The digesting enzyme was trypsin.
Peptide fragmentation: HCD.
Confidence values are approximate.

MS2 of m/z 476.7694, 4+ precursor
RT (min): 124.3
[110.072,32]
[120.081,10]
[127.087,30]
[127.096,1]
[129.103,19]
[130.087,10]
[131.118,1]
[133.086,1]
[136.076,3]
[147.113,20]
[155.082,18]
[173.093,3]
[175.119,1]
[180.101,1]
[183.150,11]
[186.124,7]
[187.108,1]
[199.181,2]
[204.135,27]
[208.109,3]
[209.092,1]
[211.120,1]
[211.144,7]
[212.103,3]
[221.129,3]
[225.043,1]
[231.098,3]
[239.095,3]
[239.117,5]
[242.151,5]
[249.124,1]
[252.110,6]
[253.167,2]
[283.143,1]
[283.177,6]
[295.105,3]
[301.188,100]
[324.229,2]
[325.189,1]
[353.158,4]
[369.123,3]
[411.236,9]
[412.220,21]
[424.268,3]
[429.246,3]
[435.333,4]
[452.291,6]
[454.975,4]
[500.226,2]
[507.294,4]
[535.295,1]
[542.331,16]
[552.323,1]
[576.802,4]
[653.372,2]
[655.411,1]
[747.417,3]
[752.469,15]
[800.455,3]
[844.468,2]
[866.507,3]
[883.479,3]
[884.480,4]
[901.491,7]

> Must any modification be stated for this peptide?
None to report.

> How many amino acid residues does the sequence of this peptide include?
The peptide is 17 residues long.

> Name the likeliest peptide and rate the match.
GPLRQTFTHNPLLQPGK
Confidence: 99%

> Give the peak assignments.
y(1) (147.113) | y(2) (204.135) | y(3) (301.188) | y(4) (429.246) | y(5) (542.331) | y(6) (655.411) | y(7) (752.469) | y(8) (866.507) | b(2) (155.082) | b(4) (424.268) | b(5) (552.323) | b(6) (653.372) | b(8) (901.491) | b(10)(2+) (576.802) | b(14)(3+) (535.295) | y(1)-18 (129.103) | y(1)-17 (130.087) | y(2)-18 (186.124) | y(2)-17 (187.108) | y(3)-18 (283.177) | y(4)-18 (411.236) | y(4)-17 (412.220) | b(8)-18 (883.479) | a(2) (127.087) | internal-PL-28 (183.150) | internal-TH-28 (211.120) | internal-PL (211.144) | internal-NP (212.103) | internal-TF-28 (221.129) | internal-TH (239.117) | internal-LQ (242.151) | internal-TF (249.124) | internal-HN (252.110) | internal-QPG (283.143) | internal-PLL (324.229) | internal-NPL (325.189) | internal-THN (353.158) | internal-PLLQ (452.291) | internal-FTHN (500.226) | Imm-H (110.072) | Imm-F (120.081)

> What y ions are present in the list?
y1, y2, y3, y4, y5, y6, y7 and y8.

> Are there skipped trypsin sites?
Missed sites: 1, after R4.